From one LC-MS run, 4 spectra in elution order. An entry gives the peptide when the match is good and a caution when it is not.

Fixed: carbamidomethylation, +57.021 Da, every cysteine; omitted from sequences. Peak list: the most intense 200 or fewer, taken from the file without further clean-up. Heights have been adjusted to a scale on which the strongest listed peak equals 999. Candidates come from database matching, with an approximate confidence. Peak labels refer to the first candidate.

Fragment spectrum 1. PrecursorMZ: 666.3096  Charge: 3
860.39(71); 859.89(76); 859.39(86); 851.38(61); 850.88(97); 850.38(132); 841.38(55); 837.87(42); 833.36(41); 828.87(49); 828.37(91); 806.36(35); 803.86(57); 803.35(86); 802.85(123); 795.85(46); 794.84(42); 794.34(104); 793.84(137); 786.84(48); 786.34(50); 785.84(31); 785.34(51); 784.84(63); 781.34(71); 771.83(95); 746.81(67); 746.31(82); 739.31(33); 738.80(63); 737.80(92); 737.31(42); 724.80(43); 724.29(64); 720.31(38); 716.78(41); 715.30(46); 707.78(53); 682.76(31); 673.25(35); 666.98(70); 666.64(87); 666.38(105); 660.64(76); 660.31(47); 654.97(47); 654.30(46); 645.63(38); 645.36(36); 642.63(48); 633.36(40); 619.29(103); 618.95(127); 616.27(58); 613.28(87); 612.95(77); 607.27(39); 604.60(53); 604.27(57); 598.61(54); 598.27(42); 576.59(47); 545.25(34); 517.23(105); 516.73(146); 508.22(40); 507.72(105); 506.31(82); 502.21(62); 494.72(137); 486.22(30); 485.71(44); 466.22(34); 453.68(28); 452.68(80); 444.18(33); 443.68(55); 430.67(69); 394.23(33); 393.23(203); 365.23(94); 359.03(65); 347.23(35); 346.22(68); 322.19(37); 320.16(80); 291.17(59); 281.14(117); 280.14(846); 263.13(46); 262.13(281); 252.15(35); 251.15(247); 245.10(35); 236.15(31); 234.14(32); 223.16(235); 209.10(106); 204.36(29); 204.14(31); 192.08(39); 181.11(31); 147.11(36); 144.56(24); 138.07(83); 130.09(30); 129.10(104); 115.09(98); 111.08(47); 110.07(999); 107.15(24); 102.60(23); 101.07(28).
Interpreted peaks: y1 at 147.11, y2 at 204.14, y3 at 291.17, y6 at 633.36, y14(2+) at 746.31, y15(2+) at 802.85, y16(2+) at 859.39, y17(3+) at 618.95, y18(3+) at 642.63, b3 at 280.14, b4 at 393.23, b5 at 506.31, b10(2+) at 502.21, y1-18 at 129.10, y1-17 at 130.09, y14-18(2+) at 737.31, y14-17(2+) at 737.80, y15-18(2+) at 793.84, y16-18(2+) at 850.38, b3-18 at 262.13, a2 at 115.09, a4 at 365.23, precursor-18(3+) at 660.31, precursor-17(3+) at 660.64, internal AH-28 at 181.11, internal AH at 209.10, internal HL-28 at 223.16, internal HL at 251.15, internal AHL at 322.19, imm Q at 101.07, imm H at 110.07, imm H iso1 at 111.08, internal HL iso1 at 252.15, b3-18 iso1 at 263.13, b3 iso1 at 281.14, b4 iso1 at 394.23, y17(3+) iso1 at 619.29, y14(2+) iso1 at 746.81, y15-18(2+) iso1 at 794.34, y15-18(2+) iso2 at 794.84, y15(2+) iso1 at 803.35, y16-18(2+) iso1 at 850.88, y16-18(2+) iso2 at 851.38, y16(2+) iso1 at 859.89, y16(2+) iso2 at 860.39
Sequence: AAHLLGGETDHSHTLQSGK and a calcium ion in place of two protons (+37.947 Da), position not fixed by the fragments, 40%

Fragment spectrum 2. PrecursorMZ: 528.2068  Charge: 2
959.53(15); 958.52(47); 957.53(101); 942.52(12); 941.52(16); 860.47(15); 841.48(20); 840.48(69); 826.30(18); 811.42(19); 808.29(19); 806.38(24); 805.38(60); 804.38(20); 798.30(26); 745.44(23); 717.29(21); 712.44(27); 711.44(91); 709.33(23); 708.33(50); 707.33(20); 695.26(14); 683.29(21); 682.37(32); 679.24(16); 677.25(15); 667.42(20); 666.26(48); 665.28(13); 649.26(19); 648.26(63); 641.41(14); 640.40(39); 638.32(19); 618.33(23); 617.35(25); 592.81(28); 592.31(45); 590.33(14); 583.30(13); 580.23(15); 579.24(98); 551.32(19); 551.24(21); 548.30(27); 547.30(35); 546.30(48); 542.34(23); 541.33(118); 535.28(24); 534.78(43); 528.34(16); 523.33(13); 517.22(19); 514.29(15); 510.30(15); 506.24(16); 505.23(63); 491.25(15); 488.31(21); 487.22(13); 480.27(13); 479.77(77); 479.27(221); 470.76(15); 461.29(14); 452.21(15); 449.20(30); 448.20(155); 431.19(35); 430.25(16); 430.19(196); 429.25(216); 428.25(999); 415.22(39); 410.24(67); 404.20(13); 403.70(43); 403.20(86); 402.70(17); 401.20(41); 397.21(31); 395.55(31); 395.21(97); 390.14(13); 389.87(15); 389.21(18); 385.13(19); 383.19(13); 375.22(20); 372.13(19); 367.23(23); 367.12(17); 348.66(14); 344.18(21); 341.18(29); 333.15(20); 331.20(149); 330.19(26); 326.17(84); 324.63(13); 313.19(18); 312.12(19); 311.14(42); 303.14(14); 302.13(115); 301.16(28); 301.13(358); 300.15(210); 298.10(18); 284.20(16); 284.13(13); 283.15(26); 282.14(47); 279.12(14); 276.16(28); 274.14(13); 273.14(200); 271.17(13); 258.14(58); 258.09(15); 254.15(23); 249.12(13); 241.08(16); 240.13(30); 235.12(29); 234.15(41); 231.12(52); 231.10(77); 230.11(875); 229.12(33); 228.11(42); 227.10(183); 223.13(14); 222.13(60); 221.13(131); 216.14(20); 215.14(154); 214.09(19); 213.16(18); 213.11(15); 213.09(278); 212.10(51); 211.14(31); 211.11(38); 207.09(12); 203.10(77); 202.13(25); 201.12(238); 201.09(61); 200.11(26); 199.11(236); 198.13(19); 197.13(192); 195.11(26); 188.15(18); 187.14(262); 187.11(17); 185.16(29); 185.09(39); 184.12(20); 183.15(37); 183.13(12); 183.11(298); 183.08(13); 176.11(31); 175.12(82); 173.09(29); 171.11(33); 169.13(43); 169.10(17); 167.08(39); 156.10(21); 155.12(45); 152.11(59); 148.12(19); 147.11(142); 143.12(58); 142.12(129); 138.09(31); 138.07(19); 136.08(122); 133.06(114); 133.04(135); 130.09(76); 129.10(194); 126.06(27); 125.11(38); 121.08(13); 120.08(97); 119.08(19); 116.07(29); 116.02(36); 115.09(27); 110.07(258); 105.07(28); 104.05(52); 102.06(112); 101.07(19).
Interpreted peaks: y1 at 133.06, y2 at 230.11, y3 at 390.14, b2 at 301.13, b3 at 448.20, b4 at 579.24, b5 at 666.26, b6 at 826.30, y2-18 at 212.10, y2-17 at 213.09, y3-18 at 372.13, b3-18 at 430.19, b5-18 at 648.26, b5-18(2+) at 324.63, b6-18 at 808.29, a2 at 273.14, a4 at 551.24, a6 at 798.30, imm M at 104.05, imm H at 110.07, imm F at 120.08, imm C(cam) at 133.04, imm Y at 136.08, imm F iso1 at 121.08, y2-18 iso1 at 213.11, y2-17 iso1 at 214.09, y2 iso1 at 231.12, a2 iso1 at 274.14, b2 iso1 at 302.13, b2 iso2 at 303.14, b3-18 iso1 at 431.19, b3 iso1 at 449.20, b4 iso1 at 580.23, b5-18 iso1 at 649.26
Sequence: HYFMSCPN, 99%
Modified residues: only the fixed ones | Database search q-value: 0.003

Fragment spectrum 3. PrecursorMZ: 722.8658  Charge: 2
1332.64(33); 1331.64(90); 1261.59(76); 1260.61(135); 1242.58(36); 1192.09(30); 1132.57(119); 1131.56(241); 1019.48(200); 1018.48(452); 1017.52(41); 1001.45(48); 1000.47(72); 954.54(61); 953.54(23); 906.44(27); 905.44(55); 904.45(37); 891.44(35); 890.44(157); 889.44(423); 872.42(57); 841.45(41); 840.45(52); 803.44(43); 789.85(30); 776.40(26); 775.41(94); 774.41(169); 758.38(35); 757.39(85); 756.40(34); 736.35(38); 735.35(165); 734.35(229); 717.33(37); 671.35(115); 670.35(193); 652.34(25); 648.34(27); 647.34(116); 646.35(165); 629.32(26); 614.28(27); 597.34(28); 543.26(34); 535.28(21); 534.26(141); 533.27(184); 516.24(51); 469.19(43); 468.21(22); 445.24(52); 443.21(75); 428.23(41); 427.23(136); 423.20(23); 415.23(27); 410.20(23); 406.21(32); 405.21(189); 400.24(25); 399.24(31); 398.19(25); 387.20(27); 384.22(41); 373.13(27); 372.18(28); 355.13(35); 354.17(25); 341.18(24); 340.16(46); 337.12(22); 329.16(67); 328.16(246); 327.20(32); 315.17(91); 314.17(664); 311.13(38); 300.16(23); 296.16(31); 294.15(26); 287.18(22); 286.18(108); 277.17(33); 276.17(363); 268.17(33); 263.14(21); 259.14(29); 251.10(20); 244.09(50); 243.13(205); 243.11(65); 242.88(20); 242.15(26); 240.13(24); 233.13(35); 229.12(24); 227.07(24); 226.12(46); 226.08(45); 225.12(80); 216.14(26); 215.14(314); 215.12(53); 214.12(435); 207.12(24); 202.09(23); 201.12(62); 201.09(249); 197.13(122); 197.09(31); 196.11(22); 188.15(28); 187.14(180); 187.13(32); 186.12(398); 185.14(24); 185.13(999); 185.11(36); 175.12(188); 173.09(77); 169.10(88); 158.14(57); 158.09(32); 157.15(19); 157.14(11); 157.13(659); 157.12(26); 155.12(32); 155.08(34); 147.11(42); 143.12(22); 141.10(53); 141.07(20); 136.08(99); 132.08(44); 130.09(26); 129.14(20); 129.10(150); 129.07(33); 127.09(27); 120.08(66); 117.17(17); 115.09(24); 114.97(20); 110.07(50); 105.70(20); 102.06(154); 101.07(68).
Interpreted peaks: y1 at 175.12, y2 at 276.17, y3 at 405.21, y4 at 533.27, y5 at 646.35, y6 at 774.41, y7 at 889.44, y8 at 1018.48, y9 at 1131.56, y10 at 1260.61, y11 at 1331.64, b2 at 185.13, b3 at 314.17, y1-17 at 158.09, y2-17 at 259.14, y3-18 at 387.20, y4-17 at 516.24, y6-18 at 756.40, y6-17 at 757.39, y7-17 at 872.42, y8-18 at 1000.47, y8-17 at 1001.45, b3-18 at 296.16, a2 at 157.13, a3 at 286.18, internal AE-28 at 173.09, internal AE at 201.09, internal EL-28 at 215.14, internal EL-18 at 225.12, internal QL at 242.15, internal EL at 243.13, internal N[Deamidated]Q at 244.09, internal AELE at 443.21, imm Q at 101.07, imm E at 102.06, internal AE iso1 at 202.09, internal EL-28 iso1 at 216.14, y2 iso1 at 277.17, a3 iso1 at 287.18, b3 iso1 at 315.17, y3 iso1 at 406.21, y7 iso1 at 890.44, y7 iso2 at 891.44, y8 iso1 at 1019.48, y9 iso1 at 1132.57, y11 iso1 at 1332.64
Sequence: IAELEN[Deamidated]QLQETR, 99%
Modified residues: deamidation on N6 | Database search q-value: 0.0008

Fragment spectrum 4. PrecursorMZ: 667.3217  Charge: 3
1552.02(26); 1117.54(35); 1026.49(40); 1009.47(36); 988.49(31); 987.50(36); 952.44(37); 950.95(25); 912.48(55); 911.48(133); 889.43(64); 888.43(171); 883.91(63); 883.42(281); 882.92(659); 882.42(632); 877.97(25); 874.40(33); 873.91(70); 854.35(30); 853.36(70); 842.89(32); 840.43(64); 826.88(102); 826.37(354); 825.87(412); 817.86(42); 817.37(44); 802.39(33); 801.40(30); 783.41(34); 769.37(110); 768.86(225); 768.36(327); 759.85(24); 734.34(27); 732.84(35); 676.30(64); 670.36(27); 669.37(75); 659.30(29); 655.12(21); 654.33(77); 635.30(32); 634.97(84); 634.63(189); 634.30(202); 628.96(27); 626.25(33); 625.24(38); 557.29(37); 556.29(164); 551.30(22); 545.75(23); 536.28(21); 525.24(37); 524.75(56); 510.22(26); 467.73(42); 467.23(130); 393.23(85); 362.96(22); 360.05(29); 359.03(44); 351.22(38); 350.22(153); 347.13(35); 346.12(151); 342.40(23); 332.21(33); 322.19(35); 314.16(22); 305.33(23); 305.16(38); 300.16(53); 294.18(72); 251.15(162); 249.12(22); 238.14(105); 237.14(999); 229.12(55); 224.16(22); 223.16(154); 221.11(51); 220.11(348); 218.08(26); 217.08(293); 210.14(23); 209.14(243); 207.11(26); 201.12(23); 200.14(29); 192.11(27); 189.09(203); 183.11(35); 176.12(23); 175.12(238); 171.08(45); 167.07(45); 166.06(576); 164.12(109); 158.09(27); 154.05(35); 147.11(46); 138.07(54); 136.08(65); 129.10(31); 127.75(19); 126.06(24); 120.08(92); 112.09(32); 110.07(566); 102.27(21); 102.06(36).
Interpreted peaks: y1 at 175.12, y2 at 322.19, y3 at 393.23, y4 at 556.29, y5 at 669.37, y6 at 783.41, y7 at 840.43, y8 at 911.48, y9(2+) at 524.75, y12(2+) at 676.30, y13(2+) at 732.84, y14(2+) at 768.36, y15(2+) at 825.87, y16(2+) at 882.42, y17(2+) at 950.95, y17(3+) at 634.30, b2 at 237.14, b3 at 350.22, b5 at 536.28, y1-17 at 158.09, y2-17 at 305.16, y14-17(2+) at 759.85, y15-17(2+) at 817.37, y16-17(2+) at 873.91, b3-18 at 332.21, a2 at 209.14, internal TS-18 at 171.08, internal TS at 189.09, internal LD-28 at 201.12, internal HL-28 at 223.16, internal LD at 229.12, internal HL at 251.15, internal LDA at 300.16, imm H at 110.07, imm R-17 at 112.09, imm F at 120.08, imm Y at 136.08, a2 iso1 at 210.14, internal HL-28 iso1 at 224.16, b2 iso1 at 238.14, b3 iso1 at 351.22, y9(2+) iso1 at 525.24, y4 iso1 at 557.29, y17(3+) iso1 at 634.63, y17(3+) iso2 at 634.97, y17(3+) iso3 at 635.30, y14(2+) iso1 at 768.86, y14(2+) iso2 at 769.37, y15-17(2+) iso1 at 817.86, y15(2+) iso1 at 826.37, y15(2+) iso2 at 826.88, y16(2+) iso1 at 882.92, y16(2+) iso2 at 883.42, y8 iso1 at 912.48
Sequence: VHLDAITSDDAGNIYAFR, carrying a sodium ion in place of a proton (+21.982 Da) at an undetermined site, 90%

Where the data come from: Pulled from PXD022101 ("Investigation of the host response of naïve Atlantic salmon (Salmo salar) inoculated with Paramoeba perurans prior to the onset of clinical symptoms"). This one is from Salmo salar. Serum diluted in Tris/SDS buffer, reduced with DTT, FASP clean-up, iodoacetamide alkylation, trypsin digestion, C18 StageTip desalting; 60 min C18 nanoLC gradient, Q Exactive data-dependent top-12 HCD, label-free. Experimental condition: material: blood serum. Proteins were digested with trypsin. Fragmentation was carried out by HCD, with Q Exactive as the instrument.